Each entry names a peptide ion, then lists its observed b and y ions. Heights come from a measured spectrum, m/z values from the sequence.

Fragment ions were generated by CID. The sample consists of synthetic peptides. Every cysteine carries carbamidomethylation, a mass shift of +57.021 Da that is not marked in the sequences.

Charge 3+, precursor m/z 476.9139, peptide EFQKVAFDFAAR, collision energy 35
[
175.119 Th, 17 = y1
232.634 Th, 17 = y4 2+
246.156 Th, 26 = y2
277.118 Th, 4 = b2
290.148 Th, 21 = y5 2+
317.193 Th, 73 = y3
352.192 Th, 2 = b6 2+
363.682 Th, 100 = y6 2+
399.201 Th, 30 = y7 2+
425.727 Th, 6 = b7 2+
448.735 Th, 12 = y8 2+
464.262 Th, 72 = y4
512.782 Th, 81 = y9 2+
533.272 Th, 10 = b4
556.774 Th, 2 = b9 2+
576.812 Th, 25 = y10 2+
579.289 Th, 77 = y5
592.293 Th, 1 = b10 2+
726.357 Th, 84 = y6
797.394 Th, 6 = y7
]

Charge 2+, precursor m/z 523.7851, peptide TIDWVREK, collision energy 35
[
215.139 Th, 16 = b2
276.155 Th, 1 = y2
330.166 Th, 18 = b3
359.206 Th, 14 = y5 2+
416.719 Th, 54 = y6 2+
432.257 Th, 16 = y3
473.261 Th, 14 = y7 2+
516.245 Th, 4 = b4
531.325 Th, 17 = y4
615.314 Th, 1 = b5
717.404 Th, 41 = y5
771.415 Th, 4 = b6
832.431 Th, 100 = y6
900.457 Th, 9 = b7
]

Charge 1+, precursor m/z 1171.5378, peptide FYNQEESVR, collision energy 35
[
361.219 Th, 40 = y3
425.182 Th, 10 = b3
490.262 Th, 100 = y4
553.241 Th, 19 = b4
619.305 Th, 25 = y5
682.283 Th, 26 = b5
747.363 Th, 21 = y6
811.326 Th, 10 = b6
861.406 Th, 40 = y7
898.358 Th, 5 = b7
997.426 Th, 12 = b8
1024.469 Th, 10 = y8
]

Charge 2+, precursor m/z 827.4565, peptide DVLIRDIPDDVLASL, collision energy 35
[
290.171 Th, 2 = y3
328.187 Th, 16 = b3
403.255 Th, 7 = y4
413.245 Th, 1 = b7 2+
441.271 Th, 4 = b4
502.324 Th, 10 = y5
597.372 Th, 14 = b5
607.325 Th, 4 = y11 2+
617.350 Th, 4 = y6
626.333 Th, 12 = b11 2+
663.867 Th, 1 = y12 2+
682.875 Th, 16 = b12 2+
712.399 Th, 100 = b6
718.393 Th, 75 = b13 2+
720.409 Th, 14 = y13 2+
732.377 Th, 15 = y7
761.909 Th, 81 = b14 2+
769.943 Th, 2 = y14 2+
922.536 Th, 9 = b8
942.514 Th, 9 = y9
1037.563 Th, 4 = b9
1057.541 Th, 4 = y10
1152.589 Th, 11 = b10
1213.642 Th, 7 = y11
1251.658 Th, 23 = b11
1326.726 Th, 1 = y12
1364.742 Th, 15 = b12
1435.779 Th, 9 = b13
]

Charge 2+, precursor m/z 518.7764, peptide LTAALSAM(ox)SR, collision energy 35
[
175.119 Th, 8 = y1
215.139 Th, 11 = b2
262.151 Th, 7 = y2
286.176 Th, 4 = b3
340.673 Th, 5 = y6 2+
357.213 Th, 25 = b4
376.192 Th, 3 = y7 2+
409.186 Th, 15 = y3
411.711 Th, 15 = y8 2+
462.234 Th, 9 = y9 2+
470.297 Th, 33 = b5
480.223 Th, 31 = y4
557.329 Th, 11 = b6
567.255 Th, 100 = y5
628.366 Th, 5 = b7
680.340 Th, 48 = y6
751.377 Th, 22 = y7
775.402 Th, 5 = b8
822.414 Th, 47 = y8
862.434 Th, 4 = b9
923.461 Th, 3 = y9
]

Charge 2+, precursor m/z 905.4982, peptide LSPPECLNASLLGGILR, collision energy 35
[
515.330 Th, 2 = y5
628.414 Th, 1 = y6
805.440 Th, 100 = y15 2+
828.530 Th, 2 = y8
848.956 Th, 2 = y16 2+
1013.610 Th, 2 = y10
1295.666 Th, 1 = b12
1512.820 Th, 2 = y14
]